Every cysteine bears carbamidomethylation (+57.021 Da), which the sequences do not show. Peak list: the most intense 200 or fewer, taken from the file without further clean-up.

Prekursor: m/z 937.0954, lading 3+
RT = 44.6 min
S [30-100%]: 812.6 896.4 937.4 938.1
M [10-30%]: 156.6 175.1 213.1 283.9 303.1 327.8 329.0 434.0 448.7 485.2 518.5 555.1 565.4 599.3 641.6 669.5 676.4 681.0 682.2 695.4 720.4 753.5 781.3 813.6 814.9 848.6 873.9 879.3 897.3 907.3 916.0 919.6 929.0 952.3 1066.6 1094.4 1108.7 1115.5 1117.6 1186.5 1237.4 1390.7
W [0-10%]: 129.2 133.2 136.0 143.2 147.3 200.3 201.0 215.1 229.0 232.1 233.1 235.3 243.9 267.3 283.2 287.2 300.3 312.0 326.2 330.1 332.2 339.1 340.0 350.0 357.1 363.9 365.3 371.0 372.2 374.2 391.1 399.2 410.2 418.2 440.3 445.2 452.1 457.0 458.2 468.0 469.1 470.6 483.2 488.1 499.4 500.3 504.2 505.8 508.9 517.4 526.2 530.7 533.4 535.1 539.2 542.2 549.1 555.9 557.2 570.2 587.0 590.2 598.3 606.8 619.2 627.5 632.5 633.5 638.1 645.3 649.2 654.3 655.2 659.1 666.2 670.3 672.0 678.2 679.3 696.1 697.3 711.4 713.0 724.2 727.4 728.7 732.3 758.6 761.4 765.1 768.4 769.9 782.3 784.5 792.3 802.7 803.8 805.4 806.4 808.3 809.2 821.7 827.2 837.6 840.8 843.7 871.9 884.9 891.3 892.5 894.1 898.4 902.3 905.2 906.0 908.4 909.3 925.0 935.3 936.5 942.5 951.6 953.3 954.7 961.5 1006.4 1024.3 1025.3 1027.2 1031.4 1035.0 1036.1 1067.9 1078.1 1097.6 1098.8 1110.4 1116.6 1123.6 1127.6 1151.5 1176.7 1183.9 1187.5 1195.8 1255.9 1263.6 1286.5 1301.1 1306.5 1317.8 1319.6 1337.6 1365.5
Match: FLRQHVDPDATGGNDAYCNLMMQR, probability 0.99
Molecular formula: C117H181N37O38S3
Error: +4.0 ppm
Explained intensity: 19%
Observed mass: 2808.264 Da
Residues the ladder does not order: F1-H5, P8-D9, A10-G12, G13-D15, L20-M21
Peak annotations: imm(Y) 136.0, y1 175.1, y2 303.1, y3 434.0, b7^2+ 448.7, b9^2+ 555.1, b12^2+ 669.5, y5 678.2, y5 13C 679.3, b5 682.2, b6 781.3, y6 792.3, b15^2+ 812.6, b7-17 or b23^3+ 879.3, b7 896.4, b7 13C 897.3, y7 952.3, y7 13C 953.3, b19^2+ 1066.6, y8 1115.5, y8 13C 1116.6, y9 1186.5, y9 13C 1187.5, b12 1337.6

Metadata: Sampled organism(s): Sus scrofa domesticus. Experimental condition: strain: Duroc; material: seminal plasma extracellular vesicles; method: nano-LC C18, Orbitrap Fusion Lumos, positive mode, data-dependent acquisition. The digesting enzyme was trypsin. Fragmentation | HCD. Fragment masses are of low resolution, good to about 0.5 m/z.